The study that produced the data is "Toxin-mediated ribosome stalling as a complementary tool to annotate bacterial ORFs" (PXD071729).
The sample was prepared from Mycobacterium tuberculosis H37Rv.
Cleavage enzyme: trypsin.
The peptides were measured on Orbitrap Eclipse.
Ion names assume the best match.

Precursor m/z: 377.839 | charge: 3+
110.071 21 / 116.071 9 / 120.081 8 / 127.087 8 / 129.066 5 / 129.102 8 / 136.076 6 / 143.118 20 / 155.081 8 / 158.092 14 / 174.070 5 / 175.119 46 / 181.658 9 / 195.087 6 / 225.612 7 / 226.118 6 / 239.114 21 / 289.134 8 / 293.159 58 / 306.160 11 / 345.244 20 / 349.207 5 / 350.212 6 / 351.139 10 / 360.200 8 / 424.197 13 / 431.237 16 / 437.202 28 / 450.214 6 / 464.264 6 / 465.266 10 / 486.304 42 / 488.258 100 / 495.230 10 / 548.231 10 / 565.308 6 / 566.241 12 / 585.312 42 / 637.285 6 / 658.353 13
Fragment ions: 110.07 (imm H) | 158.09 (y1-NH3) | 175.12 (y1) | 239.11 (b2) | 289.13 (y2-NH3) | 306.16 (y2) | 424.20 (b4) | 437.20 (y3) | 495.23 (b5) | 548.23 (y4-H2O) | 566.24 (y4) | 637.29 (y5)
Proposed sequence: THQGAAEMMR
Confidence: secure
Chemical formula: C44H74N16O15S2 | Monoisotopic mass: 1130.4961 Da | Cleavages seen: 7 of 9 | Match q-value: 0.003 | Protein match: Probable acyl-CoA dehydrogenase FadE23 (fadE23, P95186) | Position in protein: 18-27 | Residues the ladder does not order: T1-H2, Q3-G4